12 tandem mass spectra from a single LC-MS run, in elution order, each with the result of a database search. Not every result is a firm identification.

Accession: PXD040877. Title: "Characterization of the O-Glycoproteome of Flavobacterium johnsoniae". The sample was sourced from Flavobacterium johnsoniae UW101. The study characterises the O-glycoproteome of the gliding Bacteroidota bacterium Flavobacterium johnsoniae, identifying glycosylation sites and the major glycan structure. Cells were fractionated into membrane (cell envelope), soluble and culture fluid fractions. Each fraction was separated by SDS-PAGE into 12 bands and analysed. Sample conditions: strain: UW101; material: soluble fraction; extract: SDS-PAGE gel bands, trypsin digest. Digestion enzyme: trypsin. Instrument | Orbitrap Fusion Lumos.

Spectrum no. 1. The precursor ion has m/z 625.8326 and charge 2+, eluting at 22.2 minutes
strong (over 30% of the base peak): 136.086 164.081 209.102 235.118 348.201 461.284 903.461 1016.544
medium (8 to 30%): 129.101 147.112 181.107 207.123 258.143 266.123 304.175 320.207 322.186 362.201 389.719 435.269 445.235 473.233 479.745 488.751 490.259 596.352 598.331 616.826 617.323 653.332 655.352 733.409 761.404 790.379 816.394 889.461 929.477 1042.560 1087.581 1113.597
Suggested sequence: [Delta:H(2)C(2)]-HAILYHQSQK
Conf.: 0.45
What each peak is: 129.10 [y1-H2O], 136.09 [a1], 147.11 [y1], 164.08 [b1], 207.12 [a2], 235.12 [b2], 258.14 [y2-NH3], 266.12 [internal HQ], 320.21 [a3], 348.20 [b3], 362.20 [y3], 445.24 [b7^2], 461.28 [b4], 473.23 [y4-NH3], 479.75 [b8-H2O^2], 488.75 [b8^2], 490.26 [y4], 616.83 [parent-H2O^2], 617.32 [parent-NH3^2], 733.41 [a6], 761.40 [b6], 790.38 [y6], 889.46 [b7], 903.46 [y7], 1016.54 [y8], 1087.58 [y9]

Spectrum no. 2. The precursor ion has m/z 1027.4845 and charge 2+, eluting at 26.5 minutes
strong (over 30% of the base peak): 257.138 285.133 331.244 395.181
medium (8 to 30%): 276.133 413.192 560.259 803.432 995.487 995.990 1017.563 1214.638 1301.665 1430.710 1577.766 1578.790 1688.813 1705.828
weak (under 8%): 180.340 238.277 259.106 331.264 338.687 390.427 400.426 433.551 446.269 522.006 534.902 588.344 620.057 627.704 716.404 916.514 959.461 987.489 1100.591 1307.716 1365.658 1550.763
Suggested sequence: HFQFESNM[Oxidation]TLSGAAADK[Dimethyl]R
Conf.: 0.70
Other contenders: HFQFESNM[Oxidation]TLSGAAADKR[Dimethyl] (0.15)
Localization is not certain.
Organism: Flavobacterium johnsoniae
What each peak is under the best match: 257.14 [a2], 276.13 [internal FQ], 285.13 [b2], 331.24 [y2], 395.18 [b3-H2O], 413.19 [b3], 446.27 [y3], 560.26 [b4], 588.34 [y5], 716.40 [y7], 803.43 [y8], 916.51 [y9], 995.49 [parent-CH4SO^2], 995.99 [parent-CH4SO^2 M+1], 1017.56 [y10], 1214.64 [y12-CH4SO], 1430.71 [y14-CH4SO]

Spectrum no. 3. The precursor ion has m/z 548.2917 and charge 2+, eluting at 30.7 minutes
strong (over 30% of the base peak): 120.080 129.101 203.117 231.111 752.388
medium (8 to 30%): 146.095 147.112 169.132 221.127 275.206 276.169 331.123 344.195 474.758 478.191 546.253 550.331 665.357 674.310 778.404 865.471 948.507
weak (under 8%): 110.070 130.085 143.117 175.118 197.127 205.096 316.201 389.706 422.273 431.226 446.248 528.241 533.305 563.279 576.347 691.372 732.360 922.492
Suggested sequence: [Delta:H(2)C(2)]-FGISDQFKK
Conf.: 0.65
What each peak is: 120.08 [imm(F)], 129.10 [y1-H2O], 130.09 [y1-NH3], 146.10 [a1], 147.11 [y1], 203.12 [a2], 231.11 [b2], 275.21 [y2], 276.17 [internal FK], 316.20 [a3], 331.12 [internal SDQ], 344.20 [b3], 422.27 [y3], 431.23 [b4], 478.19 [internal SDQF], 528.24 [b5-H2O], 533.31 [y4-NH3], 546.25 [b5], 550.33 [y4], 665.36 [y5], 674.31 [b6], 752.39 [y6], 865.47 [y7], 922.49 [y8]

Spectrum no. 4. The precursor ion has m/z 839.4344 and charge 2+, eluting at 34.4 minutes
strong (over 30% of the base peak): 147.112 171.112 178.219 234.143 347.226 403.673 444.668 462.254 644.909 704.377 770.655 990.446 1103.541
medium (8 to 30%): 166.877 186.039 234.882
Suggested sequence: [Acetyl]-KLYNGDQELIDISK
Conf.: 0.85
Modified residues: acetylation on the N-terminus
Organism: Flavobacterium johnsoniae
What each peak is: 147.11 [y1], 171.11 [b1], 234.14 [y2], 347.23 [y3], 462.25 [y4], 990.45 [b8], 1103.54 [b9]

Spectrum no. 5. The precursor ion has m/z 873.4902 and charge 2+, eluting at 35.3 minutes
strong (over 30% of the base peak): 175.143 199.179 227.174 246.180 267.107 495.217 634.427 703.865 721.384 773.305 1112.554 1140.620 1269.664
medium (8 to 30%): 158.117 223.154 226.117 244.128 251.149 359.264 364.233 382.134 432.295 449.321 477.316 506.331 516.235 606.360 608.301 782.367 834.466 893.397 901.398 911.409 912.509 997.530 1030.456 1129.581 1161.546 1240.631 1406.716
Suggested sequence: no reliable match

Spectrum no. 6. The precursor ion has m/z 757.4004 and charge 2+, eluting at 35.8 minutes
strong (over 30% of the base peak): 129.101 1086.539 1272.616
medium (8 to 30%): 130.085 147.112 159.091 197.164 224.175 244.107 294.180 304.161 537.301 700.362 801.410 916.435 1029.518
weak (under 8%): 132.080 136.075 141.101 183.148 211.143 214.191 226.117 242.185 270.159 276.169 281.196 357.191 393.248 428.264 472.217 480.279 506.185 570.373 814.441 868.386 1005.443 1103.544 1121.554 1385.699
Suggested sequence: KIWGIDTYGSVFK
Conf.: 0.99
Modified residues: none
Organism: Flavobacterium johnsoniae
What each peak is: 129.10 [y1-H2O], 130.09 [y1-NH3], 136.08 [imm(Y)], 147.11 [y1], 159.09 [imm(W)], 214.19 [a2], 224.18 [b2-H2O], 242.19 [b2], 244.11 [internal WG], 276.17 [y2-H2O], 294.18 [y2], 357.19 [internal IWG], 393.25 [y3], 428.26 [b3], 472.22 [internal WGID], 480.28 [y4], 537.30 [y5], 700.36 [y6], 801.41 [y7], 814.44 [b7], 916.44 [y8], 1029.52 [y9], 1086.54 [y10], 1103.54 [b10-H2O], 1121.55 [b10], 1272.62 [y11], 1385.70 [y12]

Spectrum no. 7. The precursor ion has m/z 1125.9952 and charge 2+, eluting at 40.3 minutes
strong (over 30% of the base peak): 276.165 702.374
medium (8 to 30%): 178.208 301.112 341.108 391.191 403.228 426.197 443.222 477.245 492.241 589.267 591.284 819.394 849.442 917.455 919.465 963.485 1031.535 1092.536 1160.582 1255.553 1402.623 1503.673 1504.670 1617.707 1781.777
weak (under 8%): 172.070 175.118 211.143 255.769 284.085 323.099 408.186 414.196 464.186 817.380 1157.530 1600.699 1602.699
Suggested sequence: GNEGLYNTFM[Dioxidation]ENFPITDTR
Conf.: 0.90
Modified residues: dioxidation on M10
Organism: Flavobacterium johnsoniae
What each peak is: 172.07 [b2], 175.12 [y1], 211.14 [internal PI], 276.17 [y2], 284.09 [b3-NH3], 301.11 [b3], 341.11 [b4-NH3], 391.19 [y3], 414.20 [internal NEGL], 492.24 [y4], 702.37 [y6], 849.44 [y7], 963.49 [y8], 1092.54 [y9], 1255.55 [y10], 1402.62 [y11], 1503.67 [y12], 1504.67 [y12 M+1], 1600.70 [y13-NH3], 1617.71 [y13]

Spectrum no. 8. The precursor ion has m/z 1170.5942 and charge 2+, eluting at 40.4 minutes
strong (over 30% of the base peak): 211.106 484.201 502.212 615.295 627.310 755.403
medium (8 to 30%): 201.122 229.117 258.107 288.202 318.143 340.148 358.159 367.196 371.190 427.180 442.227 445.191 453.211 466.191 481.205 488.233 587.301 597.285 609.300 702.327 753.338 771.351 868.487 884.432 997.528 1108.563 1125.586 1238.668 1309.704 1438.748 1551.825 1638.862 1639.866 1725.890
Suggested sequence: [Acetyl]-VSESGISSIEAIQELKPYGYK
Conf.: 0.90
Modified residues: acetylation on the N-terminus
Organism: Flavobacterium johnsoniae
What each peak is: 201.12 [a2], 211.11 [b2-H2O], 229.12 [b2], 258.11 [internal QE], 318.14 [internal PYG], 340.15 [b3-H2O], 358.16 [b3], 367.20 [y3], 371.19 [internal IQE], 427.18 [b4-H2O], 442.23 [internal EAIQ], 445.19 [b4], 481.21 [internal PYGY], 484.20 [b5-H2O], 502.21 [b5], 587.30 [a6], 597.29 [b6-H2O], 615.30 [b6], 627.31 [y5], 702.33 [b7], 755.40 [y6], 771.35 [b8-H2O], 868.49 [y7], 884.43 [b9-H2O], 997.53 [y8], 1108.56 [y9-NH3], 1125.59 [y9], 1238.67 [y10], 1309.70 [y11], 1438.75 [y12], 1551.83 [y13], 1638.86 [y14], 1639.87 [y14 M+1], 1725.89 [y15]

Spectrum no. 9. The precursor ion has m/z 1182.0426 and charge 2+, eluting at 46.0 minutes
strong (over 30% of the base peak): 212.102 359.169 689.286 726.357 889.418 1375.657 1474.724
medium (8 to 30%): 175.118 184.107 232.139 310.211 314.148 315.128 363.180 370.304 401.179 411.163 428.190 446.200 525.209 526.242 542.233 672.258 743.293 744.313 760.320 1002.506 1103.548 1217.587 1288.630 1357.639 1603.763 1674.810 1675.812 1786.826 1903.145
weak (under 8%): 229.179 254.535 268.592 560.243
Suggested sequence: [Delta:H(2)C(2)]-ANFSNEAEVSANTIYSLYMGR
Conf.: 0.85
Modified residues: an acetaldehyde adduct on the N-terminus
Organism: Flavobacterium johnsoniae
What each peak is: 175.12 [y1], 184.11 [a2], 212.10 [b2], 232.14 [y2], 315.13 [internal NEA], 359.17 [b3], 363.18 [y3], 428.19 [b4-H2O], 446.20 [b4], 526.24 [y4], 542.23 [b5-H2O], 560.24 [b5], 672.26 [b6-NH3], 689.29 [b6], 726.36 [y6], 743.29 [b7-NH3], 760.32 [b7], 889.42 [y7], 1002.51 [y8], 1103.55 [y9], 1217.59 [y10], 1288.63 [y11], 1357.64 [y12-H2O], 1375.66 [y12], 1474.72 [y13], 1603.76 [y14], 1674.81 [y15], 1675.81 [y15 M+1], 1786.83 [y16-NH3]

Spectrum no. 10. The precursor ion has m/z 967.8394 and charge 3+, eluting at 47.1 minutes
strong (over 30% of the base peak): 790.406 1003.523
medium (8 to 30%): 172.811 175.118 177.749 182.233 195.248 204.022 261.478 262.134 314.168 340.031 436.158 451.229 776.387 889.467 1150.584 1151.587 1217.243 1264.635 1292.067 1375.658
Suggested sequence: EKVPNAEIFPISALQNFNVPE[Methyl]VFER
Conf.: 0.35
What each peak is: 175.12 [y1], 314.17 [internal AEI], 451.23 [y3], 790.41 [y6], 889.47 [y7], 1003.52 [y8], 1150.58 [y9], 1151.59 [y9 M+1], 1264.64 [y10], 1375.66 [y11-NH3]

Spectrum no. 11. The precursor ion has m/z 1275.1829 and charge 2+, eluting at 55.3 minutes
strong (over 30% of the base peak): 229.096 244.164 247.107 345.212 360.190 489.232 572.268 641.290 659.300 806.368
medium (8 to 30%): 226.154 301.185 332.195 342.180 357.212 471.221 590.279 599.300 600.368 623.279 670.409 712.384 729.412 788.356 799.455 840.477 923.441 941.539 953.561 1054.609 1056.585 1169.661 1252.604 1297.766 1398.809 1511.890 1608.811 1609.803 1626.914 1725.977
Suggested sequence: [Acetyl]-FGIETSFVDITKLDIVEAAITPK
Conf.: 0.90
Modified residues: acetylation on the N-terminus
Organism: Flavobacterium johnsoniae
What each peak is: 226.15 [y2-H2O], 229.10 [b2-H2O], 244.16 [y2], 247.11 [b2], 332.20 [a3], 342.18 [b3-H2O], 345.21 [y3], 357.21 [internal KLD], 360.19 [b3], 471.22 [b4-H2O], 489.23 [b4], 572.27 [b5-H2O], 590.28 [b5], 600.37 [y6], 659.30 [b6-H2O], 712.38 [y7-NH3], 729.41 [y7], 806.37 [b7-H2O], 923.44 [b8], 1056.59 [y10], 1252.60 [b11], 1297.77 [y12], 1398.81 [y13], 1511.89 [y14], 1608.81 [b14], 1609.80 [b14 M+1], 1626.91 [y15], 1725.98 [y16]

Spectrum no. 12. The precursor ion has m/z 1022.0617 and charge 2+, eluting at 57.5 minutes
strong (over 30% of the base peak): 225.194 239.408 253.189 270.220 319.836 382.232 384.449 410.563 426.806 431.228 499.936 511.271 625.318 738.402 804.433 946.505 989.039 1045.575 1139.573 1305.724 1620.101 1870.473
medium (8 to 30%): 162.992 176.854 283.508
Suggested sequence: [Delta:H(2)C(2)]-ILEENIFIVAAPVFQSAR
Conf.: 0.40
What each peak is: 225.19 [a2], 253.19 [b2], 382.23 [b3], 511.27 [b4], 625.32 [b5], 738.40 [b6], 804.43 [y7], 946.51 [y9], 1045.58 [y10], 1305.72 [y12]